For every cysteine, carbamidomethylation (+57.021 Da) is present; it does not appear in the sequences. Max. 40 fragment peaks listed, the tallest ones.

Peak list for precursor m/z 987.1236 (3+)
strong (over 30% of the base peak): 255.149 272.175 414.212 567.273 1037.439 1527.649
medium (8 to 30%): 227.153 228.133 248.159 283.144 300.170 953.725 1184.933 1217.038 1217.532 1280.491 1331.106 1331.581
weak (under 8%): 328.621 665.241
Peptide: WINIGYEGEELKPYTEPEEDFGDTK
Estimated confidence: good
Calculated mass: 2958.3447 Da; Precursor mass error: +1.4 ppm; Intensity explained: 75%; Cleavages seen: 7 of 24; From protein: MAP/microtubule affinity-regulating kinase 4 (Mark4, Q8CIP4); Protein positions: 309-333; Precursor neutral mass: 2958.349 Da; Residues whose order the peaks leave open: W1-I2, G5-K12, P13-E16, P17-D20, F21-D23, T24-K25
Fragment matches:
- y2, 248.159
- y5, 567.273
- y9, 1037.439
- y13, 1527.649
- y21(2+), 1217.038
- b2, 300.170
- b3, 414.212
- a2, 272.175
- int. IN, 228.133
- y21(2+) 13C, 1217.532

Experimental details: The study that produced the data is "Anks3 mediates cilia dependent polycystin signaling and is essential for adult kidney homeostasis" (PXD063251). The material is from Mus musculus. The study asks how Anks3 mediates cilia-dependent polycystin signaling in the kidney. Anks3 was immunoprecipitated from primary kidney cell cultures of an inducible Pkd1 conditional mouse line, with (Pkd1 knockout) or without (wild type) in vitro doxycycline induction, three mice each. The Anks3 interactors and phosphorylation changes were compared by label-free proteomics. Sample conditions: strain: Pkd1 flox/flox; Pax8rtTA; TetOCre; material: primary kidney cell culture; extract: anti-Anks3 immunoprecipitate, 75 kDa gel band. The proteins had been digested by trypsin. Data were collected on Q Exactive Plus.